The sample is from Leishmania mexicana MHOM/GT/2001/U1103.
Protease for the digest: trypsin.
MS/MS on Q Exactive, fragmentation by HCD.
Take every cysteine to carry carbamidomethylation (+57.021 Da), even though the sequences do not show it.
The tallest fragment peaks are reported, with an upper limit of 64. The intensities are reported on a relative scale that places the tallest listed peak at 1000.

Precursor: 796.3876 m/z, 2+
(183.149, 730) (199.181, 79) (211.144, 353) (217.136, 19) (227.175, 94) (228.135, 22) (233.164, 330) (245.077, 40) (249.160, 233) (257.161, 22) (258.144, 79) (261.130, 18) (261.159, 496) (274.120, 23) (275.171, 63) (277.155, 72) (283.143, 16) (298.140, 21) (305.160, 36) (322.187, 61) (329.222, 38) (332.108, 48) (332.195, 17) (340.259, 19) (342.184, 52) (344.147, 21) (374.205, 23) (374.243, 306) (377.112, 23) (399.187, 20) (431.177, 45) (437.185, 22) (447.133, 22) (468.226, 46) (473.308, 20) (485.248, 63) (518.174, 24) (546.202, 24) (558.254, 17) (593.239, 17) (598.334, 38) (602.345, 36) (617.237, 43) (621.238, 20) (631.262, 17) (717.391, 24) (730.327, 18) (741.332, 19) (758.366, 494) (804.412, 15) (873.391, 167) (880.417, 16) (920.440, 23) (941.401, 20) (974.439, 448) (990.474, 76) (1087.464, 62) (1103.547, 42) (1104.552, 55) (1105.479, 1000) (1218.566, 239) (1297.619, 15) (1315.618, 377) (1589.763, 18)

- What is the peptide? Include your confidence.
  1. LYPIMTDCLYFR - 0.99

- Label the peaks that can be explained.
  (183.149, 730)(int. PI-CO) (199.181, 79)(?) (211.144, 353)(int. PI) (217.136, 19)(?) (227.175, 94)(?) (228.135, 22)(?) (233.164, 330)(?) (245.077, 40)(?) (249.160, 233)(a2) (257.161, 22)(?) (258.144, 79)(?) (261.130, 18)(?) (261.159, 496)(?) (274.120, 23)(int. CL) (275.171, 63)(?) (277.155, 72)(b2) (283.143, 16)(?) (298.140, 21)(?) (305.160, 36)(y2-NH3) (322.187, 61)(y2) (329.222, 38)(?) (332.108, 48)(?) (332.195, 17)(?) (340.259, 19)(?) (342.184, 52)(int. PIM) (344.147, 21)(?) (374.205, 23)(b3) (374.243, 306)(?) (377.112, 23)(int. TDC) (399.187, 20)(?) (431.177, 45)(?) (437.185, 22)(int. CLY) (447.133, 22)(?) (468.226, 46)(y3-NH3) (473.308, 20)(?) (485.248, 63)(y3) (518.174, 24)(?) (546.202, 24)(?) (558.254, 17)(?) (593.239, 17)(?) (598.334, 38)(y4) (602.345, 36)(?) (617.237, 43)(?) (621.238, 20)(?) (631.262, 17)(?) (717.391, 24)(?) (730.327, 18)(?) (741.332, 19)(y5-NH3) (758.366, 494)(y5) (804.412, 15)(?) (873.391, 167)(y6) (880.417, 16)(?) (920.440, 23)(?) (941.401, 20)(?) (974.439, 448)(y7) (990.474, 76)(?) (1087.464, 62)(y8-H2O) (1103.547, 42)(?) (1104.552, 55)(?) (1105.479, 1000)(y8) (1218.566, 239)(y9) (1297.619, 15)(?) (1315.618, 377)(y10) (1589.763, 18)(?)
Likely also present: IFLLLADSDEVVQK (2+, m/z 795.44): b2 261.159, y2 275.171, b3 374.243, y4 473.308, y7 804.412, y9 990.474